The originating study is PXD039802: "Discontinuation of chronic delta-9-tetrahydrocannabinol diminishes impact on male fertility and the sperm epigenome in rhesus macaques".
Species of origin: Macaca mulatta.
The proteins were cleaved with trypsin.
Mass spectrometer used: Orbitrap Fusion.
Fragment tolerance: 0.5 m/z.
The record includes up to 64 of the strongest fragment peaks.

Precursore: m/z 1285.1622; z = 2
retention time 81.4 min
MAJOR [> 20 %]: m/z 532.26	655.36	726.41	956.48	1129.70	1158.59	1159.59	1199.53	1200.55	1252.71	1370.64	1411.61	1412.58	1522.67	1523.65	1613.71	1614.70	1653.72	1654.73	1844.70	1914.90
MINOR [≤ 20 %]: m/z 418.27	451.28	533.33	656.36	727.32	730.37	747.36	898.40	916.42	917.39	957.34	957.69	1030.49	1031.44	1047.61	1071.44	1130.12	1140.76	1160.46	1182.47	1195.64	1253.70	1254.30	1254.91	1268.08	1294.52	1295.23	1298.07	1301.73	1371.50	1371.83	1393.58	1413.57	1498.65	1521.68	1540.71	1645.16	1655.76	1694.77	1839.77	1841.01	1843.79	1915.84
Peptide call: (+304.21)-LNPTWNQPDQDTEAGFK(+304.21) (99%)
Chemical formula: C102[13C]14H175N25[15N]4O36
Theoretical neutral mass: 2568.3106 Da
Precursor mass error: -0.3 ppm
Backbone bonds with an ion: 12 of 16
Neutral mass: 2568.310 Da
Order taken from the database: P3-T4, P8-D9, T12-E13, G15-F16
Marked peaks: 418.27 is b1 | 451.28 is y1 | 532.26 is b2 | 533.33 is b2 iso1 | 655.36 is y3 | 656.36 is y3 iso1 | 726.41 is y4 | 727.32 is y4 iso1 | 730.37 is b4 | 898.40 is b5-H2O | 916.42 is b5 | 917.39 is b5 iso1 | 956.48 is y6 | 957.34 is y6 iso1 | 1030.49 is b6 | 1071.44 is y7 | 1158.59 is b7 | 1159.59 is b7 iso1 | 1199.53 is y8 | 1200.55 is y8 iso1 | 1370.64 is b9 | 1371.50 is b9 iso1 | 1393.58 is y10-H2O | 1411.61 is y10 | 1412.58 is y10 iso1 | 1498.65 is b10 | 1521.68 is y11-H2O | 1522.67 is y11-NH3 | 1523.65 is y11-NH3 iso1 | 1613.71 is b11 | 1614.70 is b11 iso1 | 1653.72 is y12 | 1654.73 is y12 iso1 | 1839.77 is y13 | 1843.79 is b13 | 1844.70 is b13 iso1 | 1914.90 is b14 | 1915.84 is b14 iso1